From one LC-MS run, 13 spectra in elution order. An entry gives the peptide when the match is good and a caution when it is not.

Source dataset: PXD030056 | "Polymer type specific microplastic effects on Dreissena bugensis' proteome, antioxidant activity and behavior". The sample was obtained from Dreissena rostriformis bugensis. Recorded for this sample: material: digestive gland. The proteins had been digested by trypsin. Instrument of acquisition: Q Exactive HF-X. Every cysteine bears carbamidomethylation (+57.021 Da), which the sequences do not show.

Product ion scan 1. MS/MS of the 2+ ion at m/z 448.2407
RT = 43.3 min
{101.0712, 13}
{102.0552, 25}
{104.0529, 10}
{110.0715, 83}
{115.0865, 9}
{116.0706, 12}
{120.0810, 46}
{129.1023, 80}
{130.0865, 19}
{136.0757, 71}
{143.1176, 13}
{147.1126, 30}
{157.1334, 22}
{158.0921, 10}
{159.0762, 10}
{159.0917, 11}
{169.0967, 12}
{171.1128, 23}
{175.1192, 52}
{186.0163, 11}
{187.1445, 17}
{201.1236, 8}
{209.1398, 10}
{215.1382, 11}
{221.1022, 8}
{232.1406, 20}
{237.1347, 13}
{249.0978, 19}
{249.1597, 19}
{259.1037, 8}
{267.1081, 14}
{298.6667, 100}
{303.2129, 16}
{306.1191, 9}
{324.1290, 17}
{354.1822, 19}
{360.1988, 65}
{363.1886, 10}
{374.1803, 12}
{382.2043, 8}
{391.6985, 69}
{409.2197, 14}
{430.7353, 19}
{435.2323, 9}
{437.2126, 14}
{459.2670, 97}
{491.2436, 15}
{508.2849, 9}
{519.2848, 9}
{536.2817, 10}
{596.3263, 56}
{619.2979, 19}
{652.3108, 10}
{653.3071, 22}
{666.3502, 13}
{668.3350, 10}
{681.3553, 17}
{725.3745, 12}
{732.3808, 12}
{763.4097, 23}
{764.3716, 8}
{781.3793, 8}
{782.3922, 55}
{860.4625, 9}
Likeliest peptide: LGEHVQGR
Confidence: very high
Observed mass: 894.467 Da
Assignments: 101.0712 imm(Q), 102.0552 imm(E), 110.0715 imm(H), 143.1176 a2, 158.0921 y1-NH3, 171.1128 b2, 175.1192 y1, 209.1398 internal HV-CO, 232.1406 y2, 237.1347 internal HV, 249.0978 internal EH-H2O, 267.1081 internal EH, 298.6667 y5++, 306.1191 internal GEH-H2O, 324.1290 internal GEH, 354.1822 y6-H2O++, 360.1988 y3, 363.1886 y6++, 391.6985 y7++, 409.2197 a4, 437.2126 b4, 459.2670 y4, 508.2849 a5, 536.2817 b5, 596.3263 y5, 725.3745 y6, 782.3922 y7

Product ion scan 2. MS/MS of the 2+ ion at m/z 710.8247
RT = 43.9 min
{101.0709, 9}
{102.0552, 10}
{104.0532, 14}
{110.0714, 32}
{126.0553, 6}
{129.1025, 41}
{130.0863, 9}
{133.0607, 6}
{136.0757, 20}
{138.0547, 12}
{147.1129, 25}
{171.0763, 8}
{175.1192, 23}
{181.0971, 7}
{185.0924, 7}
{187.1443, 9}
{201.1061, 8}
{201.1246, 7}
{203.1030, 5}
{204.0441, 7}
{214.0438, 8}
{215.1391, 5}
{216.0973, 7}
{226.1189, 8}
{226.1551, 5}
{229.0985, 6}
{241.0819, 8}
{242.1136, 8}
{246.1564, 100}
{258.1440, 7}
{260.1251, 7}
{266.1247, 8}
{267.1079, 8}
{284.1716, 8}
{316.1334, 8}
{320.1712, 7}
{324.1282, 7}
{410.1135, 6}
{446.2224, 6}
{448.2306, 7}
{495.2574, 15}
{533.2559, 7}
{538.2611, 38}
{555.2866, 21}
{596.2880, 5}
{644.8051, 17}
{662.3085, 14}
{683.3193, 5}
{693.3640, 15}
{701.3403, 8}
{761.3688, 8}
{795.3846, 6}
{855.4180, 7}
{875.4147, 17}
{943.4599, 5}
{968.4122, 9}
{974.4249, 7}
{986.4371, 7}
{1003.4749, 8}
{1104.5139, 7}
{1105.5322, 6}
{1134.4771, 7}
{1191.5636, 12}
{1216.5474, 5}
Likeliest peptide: MPSTQNVEEQEK isolated at M+1
Confidence: very high
Observed mass: 1419.635 Da (M+1 peak)
Assignments: 101.0709 imm(Q), 102.0552 imm(E), 104.0532 imm(M), 129.1025 y1-H2O, 130.0863 y1-NH3, 147.1129 y1, 201.1061 a2, 229.0985 b2, 258.1440 y2-H2O, 316.1334 b3, 533.2559 y4, 596.2880 y10++, 644.8051 y11++, 662.3085 y5, 761.3688 y6, 875.4147 y7, 986.4371 y8-NH3, 1003.4749 y8, 1104.5139 y9, 1191.5636 y10

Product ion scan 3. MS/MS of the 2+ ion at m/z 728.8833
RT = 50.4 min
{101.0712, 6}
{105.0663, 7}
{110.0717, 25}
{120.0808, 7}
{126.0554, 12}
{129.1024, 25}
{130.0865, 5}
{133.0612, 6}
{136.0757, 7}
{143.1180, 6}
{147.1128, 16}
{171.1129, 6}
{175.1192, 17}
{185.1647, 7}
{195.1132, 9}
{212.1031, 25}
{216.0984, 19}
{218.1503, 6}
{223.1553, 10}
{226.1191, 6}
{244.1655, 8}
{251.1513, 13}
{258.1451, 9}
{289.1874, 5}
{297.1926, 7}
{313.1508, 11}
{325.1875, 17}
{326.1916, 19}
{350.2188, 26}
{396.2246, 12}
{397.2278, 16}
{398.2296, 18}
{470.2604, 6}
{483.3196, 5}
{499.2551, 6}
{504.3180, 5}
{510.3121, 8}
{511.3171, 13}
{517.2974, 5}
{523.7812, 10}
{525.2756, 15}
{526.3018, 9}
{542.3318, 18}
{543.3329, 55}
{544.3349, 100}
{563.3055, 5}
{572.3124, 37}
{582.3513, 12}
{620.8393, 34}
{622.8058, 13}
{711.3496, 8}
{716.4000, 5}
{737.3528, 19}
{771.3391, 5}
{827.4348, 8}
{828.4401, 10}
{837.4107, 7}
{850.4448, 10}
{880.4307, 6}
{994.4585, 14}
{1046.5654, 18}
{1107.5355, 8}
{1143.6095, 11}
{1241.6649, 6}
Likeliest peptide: VIHINSEQNFQK
Confidence: high
Observed mass: 1455.752 Da
Assignments: 101.0712 imm(Q), 110.0717 imm(H), 120.0808 imm(F), 129.1024 y1-H2O, 130.0865 y1-NH3, 147.1128 y1, 185.1647 a2, 258.1451 y2-NH3, 350.2188 b3, 622.8058 y10++, 994.4585 y8, 1107.5355 y9

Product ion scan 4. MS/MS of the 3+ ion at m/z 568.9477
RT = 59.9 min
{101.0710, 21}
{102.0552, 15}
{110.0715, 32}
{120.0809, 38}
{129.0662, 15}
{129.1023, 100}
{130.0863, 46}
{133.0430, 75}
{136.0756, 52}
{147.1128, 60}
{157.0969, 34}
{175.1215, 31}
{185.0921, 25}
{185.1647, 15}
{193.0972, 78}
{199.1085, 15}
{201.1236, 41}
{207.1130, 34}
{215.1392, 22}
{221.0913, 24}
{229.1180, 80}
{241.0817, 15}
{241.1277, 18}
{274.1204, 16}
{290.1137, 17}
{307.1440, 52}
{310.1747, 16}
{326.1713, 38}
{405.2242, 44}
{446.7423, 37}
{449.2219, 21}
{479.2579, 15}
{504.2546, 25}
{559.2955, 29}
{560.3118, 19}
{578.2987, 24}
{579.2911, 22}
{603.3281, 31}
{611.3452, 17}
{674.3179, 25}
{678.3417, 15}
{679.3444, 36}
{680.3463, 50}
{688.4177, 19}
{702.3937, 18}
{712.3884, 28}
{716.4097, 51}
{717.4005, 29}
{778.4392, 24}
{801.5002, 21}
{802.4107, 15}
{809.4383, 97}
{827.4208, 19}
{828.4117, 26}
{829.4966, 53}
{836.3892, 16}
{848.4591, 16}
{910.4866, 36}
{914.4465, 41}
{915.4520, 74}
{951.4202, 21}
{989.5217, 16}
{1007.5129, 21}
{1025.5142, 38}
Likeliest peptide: unassigned
Observed mass: 1703.821 Da

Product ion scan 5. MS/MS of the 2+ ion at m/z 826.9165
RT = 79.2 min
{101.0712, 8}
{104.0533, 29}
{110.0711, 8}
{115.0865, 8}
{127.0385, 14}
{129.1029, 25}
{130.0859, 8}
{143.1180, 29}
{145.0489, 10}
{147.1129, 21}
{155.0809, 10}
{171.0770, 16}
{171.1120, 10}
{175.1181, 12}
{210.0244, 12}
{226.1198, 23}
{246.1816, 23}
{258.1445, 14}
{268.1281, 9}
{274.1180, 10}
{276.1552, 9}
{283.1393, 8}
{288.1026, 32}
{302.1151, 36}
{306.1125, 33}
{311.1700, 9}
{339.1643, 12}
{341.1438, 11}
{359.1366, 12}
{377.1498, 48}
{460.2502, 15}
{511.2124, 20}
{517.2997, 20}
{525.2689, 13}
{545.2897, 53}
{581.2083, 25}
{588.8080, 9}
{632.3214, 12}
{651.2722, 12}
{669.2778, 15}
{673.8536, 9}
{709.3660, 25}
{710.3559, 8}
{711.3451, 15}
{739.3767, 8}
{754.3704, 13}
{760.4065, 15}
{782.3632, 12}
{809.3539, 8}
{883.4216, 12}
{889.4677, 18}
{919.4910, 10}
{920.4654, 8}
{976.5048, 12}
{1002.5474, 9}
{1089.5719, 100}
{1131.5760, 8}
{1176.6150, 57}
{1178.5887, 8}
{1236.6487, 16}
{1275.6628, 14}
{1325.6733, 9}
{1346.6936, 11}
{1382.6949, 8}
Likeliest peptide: SSMAVSSLEKDLQEK isolated at M+1
Confidence: very high
Observed mass: 1651.818 Da (M+1 peak)
Assignments: 101.0712 imm(Q), 104.0533 imm(M), 129.1029 y1-H2O, 130.0859 y1-NH3, 143.1180 internal AV-CO, 147.1129 y1, 171.1120 internal AV, 258.1445 y2-H2O, 276.1552 y2, 288.1026 b3-H2O, 306.1125 b3, 359.1366 b4-H2O, 377.1498 b4, 517.2997 y4, 545.2897 y9++, 588.8080 y10++, 632.3214 y5, 673.8536 y12++, 739.3767 y13++, 760.4065 y6, 889.4677 y7, 1002.5474 y8, 1089.5719 y9, 1176.6150 y10, 1275.6628 y11, 1346.6936 y12

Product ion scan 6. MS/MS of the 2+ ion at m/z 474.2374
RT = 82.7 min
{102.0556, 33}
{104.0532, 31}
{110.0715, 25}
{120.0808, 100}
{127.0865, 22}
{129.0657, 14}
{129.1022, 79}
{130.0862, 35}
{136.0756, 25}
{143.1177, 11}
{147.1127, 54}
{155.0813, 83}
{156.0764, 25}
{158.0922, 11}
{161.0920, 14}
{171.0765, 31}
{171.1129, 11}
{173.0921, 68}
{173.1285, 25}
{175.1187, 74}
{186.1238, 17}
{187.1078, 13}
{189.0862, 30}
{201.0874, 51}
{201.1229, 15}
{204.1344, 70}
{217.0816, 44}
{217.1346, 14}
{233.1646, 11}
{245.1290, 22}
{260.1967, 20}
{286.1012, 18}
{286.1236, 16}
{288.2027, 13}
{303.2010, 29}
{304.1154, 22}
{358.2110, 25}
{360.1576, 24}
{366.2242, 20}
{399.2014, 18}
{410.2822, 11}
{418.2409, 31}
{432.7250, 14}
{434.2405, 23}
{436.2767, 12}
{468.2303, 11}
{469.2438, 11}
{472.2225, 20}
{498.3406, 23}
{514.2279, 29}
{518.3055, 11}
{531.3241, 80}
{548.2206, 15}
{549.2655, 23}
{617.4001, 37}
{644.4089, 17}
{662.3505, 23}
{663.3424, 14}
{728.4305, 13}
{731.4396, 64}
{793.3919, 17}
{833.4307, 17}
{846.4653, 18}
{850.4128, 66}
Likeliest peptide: PGMLDMVGK
Confidence: very high
Observed mass: 946.460 Da
Assignments: 104.0532 imm(M), 127.0865 a2, 129.1022 y1-H2O, 130.0862 y1-NH3, 147.1127 y1, 155.0813 b2, 186.1238 y2-H2O, 187.1078 y2-NH3, 204.1344 y2, 286.1236 b3, 303.2010 y3, 360.1576 internal MLD, 399.2014 b4, 434.2405 y4, 514.2279 b5, 549.2655 y5, 662.3505 y6, 793.3919 y7, 850.4128 y8

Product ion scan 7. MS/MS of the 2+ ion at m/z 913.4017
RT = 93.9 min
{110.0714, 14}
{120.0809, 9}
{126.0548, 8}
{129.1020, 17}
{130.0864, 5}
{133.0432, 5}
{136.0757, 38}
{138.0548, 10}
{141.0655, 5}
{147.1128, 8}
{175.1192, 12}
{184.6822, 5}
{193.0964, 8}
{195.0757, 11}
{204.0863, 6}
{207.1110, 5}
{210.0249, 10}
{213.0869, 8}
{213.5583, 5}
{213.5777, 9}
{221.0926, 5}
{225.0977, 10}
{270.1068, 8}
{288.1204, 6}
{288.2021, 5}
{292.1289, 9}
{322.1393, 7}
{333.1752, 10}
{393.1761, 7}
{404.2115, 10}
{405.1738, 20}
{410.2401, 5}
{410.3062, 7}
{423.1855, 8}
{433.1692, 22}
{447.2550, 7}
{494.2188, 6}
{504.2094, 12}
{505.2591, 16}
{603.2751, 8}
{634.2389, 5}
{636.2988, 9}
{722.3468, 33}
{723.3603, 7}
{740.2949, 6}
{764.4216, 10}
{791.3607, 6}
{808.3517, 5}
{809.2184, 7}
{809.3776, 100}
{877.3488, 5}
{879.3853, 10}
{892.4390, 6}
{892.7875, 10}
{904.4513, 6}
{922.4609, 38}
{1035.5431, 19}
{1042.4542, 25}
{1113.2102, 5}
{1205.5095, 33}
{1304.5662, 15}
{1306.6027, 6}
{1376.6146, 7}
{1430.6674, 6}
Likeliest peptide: ETGYAVYYN[+0.9840]QMTAGEK
Confidence: moderate
Could also be: ETGYAVYYNQ[+0.9840]MTAGEK - very low
Too few site-determining ions to place the modification firmly.
Observed mass: 1824.789 Da
Assignments for the first candidate: 129.1020 y1-H2O, 130.0864 y1-NH3, 136.0757 imm(Y), 147.1128 y1, 213.0869 b2-H2O, 270.1068 b3-H2O, 288.1204 b3, 292.1289 internal GYA, 322.1393 internal TGY, 333.1752 y3, 393.1761 internal TGYA, 404.2115 y4, 433.1692 b4-H2O, 504.2094 b5-H2O, 505.2591 y5, 603.2751 b6-H2O, 636.2988 y6, 879.3853 y8, 1042.4542 y9, 1205.5095 y10, 1304.5662 y11

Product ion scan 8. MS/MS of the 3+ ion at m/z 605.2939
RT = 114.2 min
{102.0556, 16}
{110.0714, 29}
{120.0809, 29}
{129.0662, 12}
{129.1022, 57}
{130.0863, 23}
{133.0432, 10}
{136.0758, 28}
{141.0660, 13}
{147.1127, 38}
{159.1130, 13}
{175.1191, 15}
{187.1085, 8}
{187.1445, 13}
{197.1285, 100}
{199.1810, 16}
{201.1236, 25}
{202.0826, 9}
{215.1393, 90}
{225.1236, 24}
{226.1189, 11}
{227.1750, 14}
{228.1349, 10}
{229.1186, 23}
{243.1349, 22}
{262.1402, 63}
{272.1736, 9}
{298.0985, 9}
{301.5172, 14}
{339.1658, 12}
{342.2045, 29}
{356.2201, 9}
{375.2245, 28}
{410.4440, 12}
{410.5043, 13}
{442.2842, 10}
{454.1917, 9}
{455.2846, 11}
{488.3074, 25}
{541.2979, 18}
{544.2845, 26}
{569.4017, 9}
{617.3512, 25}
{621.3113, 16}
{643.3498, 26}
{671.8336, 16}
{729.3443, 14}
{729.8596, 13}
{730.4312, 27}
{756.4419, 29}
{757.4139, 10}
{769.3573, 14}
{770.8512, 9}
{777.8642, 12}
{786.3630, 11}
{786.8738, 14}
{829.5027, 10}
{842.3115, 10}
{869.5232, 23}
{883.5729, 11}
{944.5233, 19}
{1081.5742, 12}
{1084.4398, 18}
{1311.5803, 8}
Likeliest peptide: not identified
Observed mass: 1812.860 Da

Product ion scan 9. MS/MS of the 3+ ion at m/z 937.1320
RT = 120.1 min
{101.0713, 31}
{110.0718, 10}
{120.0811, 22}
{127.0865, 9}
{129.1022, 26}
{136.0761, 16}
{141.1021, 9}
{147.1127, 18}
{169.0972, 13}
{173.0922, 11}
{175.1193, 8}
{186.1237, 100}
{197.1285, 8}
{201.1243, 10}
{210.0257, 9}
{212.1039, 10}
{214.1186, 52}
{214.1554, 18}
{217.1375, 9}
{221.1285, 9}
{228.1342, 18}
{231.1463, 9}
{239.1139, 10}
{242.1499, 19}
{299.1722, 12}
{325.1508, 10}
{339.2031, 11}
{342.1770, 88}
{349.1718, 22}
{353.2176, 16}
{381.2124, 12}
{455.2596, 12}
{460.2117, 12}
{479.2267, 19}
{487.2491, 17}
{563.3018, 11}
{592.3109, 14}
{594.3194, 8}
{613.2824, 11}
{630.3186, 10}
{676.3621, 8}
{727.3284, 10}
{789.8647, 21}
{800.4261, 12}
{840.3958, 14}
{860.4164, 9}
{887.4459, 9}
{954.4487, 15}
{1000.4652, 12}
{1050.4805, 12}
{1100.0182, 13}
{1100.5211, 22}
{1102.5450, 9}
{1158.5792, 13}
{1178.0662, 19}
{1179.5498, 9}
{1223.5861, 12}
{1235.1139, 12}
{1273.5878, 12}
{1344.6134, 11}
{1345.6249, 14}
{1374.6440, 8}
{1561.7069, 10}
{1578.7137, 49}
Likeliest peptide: NVQIGVVTFATTPHNEFNLNTHP[+15.9949]DK
Confidence: low
Could also be: NVQIGVVTFATTPHNEFNLNTH[+15.9949]PDK - very low
Too few site-determining ions to place the modification firmly.
Observed mass: 2808.374 Da
Assignments for the first candidate: 101.0713 imm(Q), 110.0718 imm(H), 120.0811 imm(F), 129.1022 y1-H2O, 147.1127 y1, 173.0922 internal AT, 186.1237 a2, 201.1243 internal VT, 214.1186 b2, 214.1554 internal QI-CO, 228.1342 internal VQ, 239.1139 internal TH, 242.1499 internal QI, 299.1722 internal QIG, 325.1508 b3-NH3, 342.1770 b3, 455.2596 b4, 594.3194 b6-NH3, 613.2824 y5, 727.3284 y6, 789.8647 y13++, 840.3958 y14++, 954.4487 y8, 1050.4805 y18++, 1100.0182 y19++, 1100.5211 y19++ isotope, 1178.0662 y21++, 1344.6134 y11, 1345.6249 y11 isotope, 1561.7069 y13-NH3, 1578.7137 y13

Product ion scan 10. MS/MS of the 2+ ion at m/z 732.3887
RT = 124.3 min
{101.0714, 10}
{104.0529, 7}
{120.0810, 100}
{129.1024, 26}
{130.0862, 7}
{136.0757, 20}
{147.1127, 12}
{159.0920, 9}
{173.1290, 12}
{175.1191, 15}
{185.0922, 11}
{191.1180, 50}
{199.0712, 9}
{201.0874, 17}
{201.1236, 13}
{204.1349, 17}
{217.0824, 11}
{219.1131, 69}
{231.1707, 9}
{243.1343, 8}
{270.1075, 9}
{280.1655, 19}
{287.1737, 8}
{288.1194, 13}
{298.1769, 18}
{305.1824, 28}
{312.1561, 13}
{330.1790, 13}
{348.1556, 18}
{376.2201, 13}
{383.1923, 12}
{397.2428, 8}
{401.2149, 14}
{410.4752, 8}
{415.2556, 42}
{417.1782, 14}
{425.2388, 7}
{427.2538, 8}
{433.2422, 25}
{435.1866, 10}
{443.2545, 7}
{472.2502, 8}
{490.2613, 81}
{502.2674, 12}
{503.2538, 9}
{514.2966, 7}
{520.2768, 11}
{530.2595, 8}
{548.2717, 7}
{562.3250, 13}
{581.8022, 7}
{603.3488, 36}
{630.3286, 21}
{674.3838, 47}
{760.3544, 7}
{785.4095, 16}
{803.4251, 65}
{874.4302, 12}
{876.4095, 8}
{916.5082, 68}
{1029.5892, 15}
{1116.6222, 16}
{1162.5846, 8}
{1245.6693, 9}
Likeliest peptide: none found
Observed mass: 1462.763 Da

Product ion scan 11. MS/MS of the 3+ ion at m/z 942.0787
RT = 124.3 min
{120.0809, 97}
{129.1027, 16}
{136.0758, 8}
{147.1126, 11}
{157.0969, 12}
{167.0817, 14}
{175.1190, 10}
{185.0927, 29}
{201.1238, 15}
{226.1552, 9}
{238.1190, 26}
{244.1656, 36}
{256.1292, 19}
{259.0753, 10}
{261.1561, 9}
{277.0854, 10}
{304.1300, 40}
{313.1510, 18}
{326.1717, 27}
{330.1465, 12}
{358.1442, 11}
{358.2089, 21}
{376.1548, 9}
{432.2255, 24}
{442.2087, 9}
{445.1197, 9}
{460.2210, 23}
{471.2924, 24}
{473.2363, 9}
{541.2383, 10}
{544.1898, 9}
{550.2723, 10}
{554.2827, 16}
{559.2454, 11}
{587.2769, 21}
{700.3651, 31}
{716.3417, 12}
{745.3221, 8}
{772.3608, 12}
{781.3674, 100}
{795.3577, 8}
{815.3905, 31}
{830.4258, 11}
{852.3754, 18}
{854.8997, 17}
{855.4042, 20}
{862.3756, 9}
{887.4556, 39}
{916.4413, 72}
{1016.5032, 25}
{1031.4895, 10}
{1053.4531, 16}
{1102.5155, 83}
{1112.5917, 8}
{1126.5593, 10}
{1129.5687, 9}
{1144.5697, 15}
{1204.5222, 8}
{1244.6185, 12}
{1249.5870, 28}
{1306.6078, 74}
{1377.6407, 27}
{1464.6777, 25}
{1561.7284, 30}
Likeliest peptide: EM[+15.9949]VMELLASKDDGMGFSNGMGGFGGGGR isolated at M+1
Confidence: high
Observed mass: 2823.214 Da (M+1 peak)
Assignments: 120.0809 imm(F), 175.1190 y1, 259.0753 b2-H2O, 277.0854 b2, 358.1442 b3-H2O, 376.1548 b3, 550.2723 y6, 795.3577 y9, 852.3754 y10, 1053.4531 y12

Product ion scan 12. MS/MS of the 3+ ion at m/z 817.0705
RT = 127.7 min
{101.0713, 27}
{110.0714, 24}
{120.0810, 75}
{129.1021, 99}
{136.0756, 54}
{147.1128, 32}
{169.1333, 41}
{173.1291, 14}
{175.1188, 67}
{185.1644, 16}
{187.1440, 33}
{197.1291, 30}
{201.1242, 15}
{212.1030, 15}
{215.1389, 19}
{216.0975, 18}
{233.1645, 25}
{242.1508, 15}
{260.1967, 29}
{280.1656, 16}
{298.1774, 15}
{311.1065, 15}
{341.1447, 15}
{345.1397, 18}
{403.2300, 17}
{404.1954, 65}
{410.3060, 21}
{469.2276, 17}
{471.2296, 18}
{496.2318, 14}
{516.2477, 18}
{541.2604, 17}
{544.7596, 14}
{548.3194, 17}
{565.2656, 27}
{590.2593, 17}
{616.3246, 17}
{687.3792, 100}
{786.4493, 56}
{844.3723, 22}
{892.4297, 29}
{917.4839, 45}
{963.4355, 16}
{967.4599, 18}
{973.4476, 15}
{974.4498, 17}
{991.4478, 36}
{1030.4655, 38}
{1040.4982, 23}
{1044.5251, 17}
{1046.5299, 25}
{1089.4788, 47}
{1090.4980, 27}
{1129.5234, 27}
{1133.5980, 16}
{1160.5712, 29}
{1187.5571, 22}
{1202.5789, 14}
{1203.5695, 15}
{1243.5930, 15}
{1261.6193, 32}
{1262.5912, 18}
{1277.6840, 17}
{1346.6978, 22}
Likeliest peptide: CSKPLEEFPVTNEMVGNLLDR isolated at M+1
Confidence: very high
Observed mass: 2448.190 Da (M+1 peak)
Assignments: 120.0810 imm(F), 175.1188 y1, 280.1656 internal PVT-H2O, 298.1774 internal PVT, 345.1397 internal TNE, 403.2300 y3, 469.2276 internal PLEE, 496.2318 b8++, 541.2604 internal PVTNE, 544.7596 b9++, 687.3792 y6, 786.4493 y7, 917.4839 y8, 973.4476 b8-H2O, 974.4498 b8-H2O isotope, 991.4478 b8, 1046.5299 y9, 1160.5712 y10, 1243.5930 y11-H2O, 1261.6193 y11

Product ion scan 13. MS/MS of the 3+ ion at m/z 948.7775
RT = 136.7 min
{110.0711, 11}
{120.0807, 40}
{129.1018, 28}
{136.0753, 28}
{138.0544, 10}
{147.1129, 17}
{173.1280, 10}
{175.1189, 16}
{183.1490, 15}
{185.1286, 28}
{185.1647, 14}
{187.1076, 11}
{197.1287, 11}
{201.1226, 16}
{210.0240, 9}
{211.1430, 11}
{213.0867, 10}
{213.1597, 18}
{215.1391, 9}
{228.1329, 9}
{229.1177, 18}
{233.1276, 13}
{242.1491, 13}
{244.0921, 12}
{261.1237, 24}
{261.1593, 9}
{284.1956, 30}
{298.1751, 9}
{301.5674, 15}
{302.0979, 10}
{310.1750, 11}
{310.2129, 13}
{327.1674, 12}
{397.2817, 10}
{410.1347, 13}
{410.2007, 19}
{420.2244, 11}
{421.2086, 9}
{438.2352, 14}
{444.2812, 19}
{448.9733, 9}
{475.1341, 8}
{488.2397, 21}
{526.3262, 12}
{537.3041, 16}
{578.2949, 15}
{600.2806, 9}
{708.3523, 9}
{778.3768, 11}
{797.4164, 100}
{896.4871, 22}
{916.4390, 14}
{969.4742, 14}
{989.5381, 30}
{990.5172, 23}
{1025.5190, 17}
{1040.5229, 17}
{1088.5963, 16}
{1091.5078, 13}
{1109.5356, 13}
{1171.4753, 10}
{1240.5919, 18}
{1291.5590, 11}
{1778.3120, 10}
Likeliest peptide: ALVLELCCNDTEGEDVEVPYVQYK isolated at M+1
Confidence: high
Observed mass: 2843.311 Da (M+1 peak)
Assignments: 129.1018 y1-H2O, 136.0753 imm(Y), 147.1129 y1, 185.1286 b2, 284.1956 b3, 302.0979 internal GED, 310.1750 y2, 397.2817 b4, 420.2244 y3-H2O, 421.2086 y3-NH3, 438.2352 y3, 526.3262 b5, 537.3041 y4, 797.4164 y6, 896.4871 y7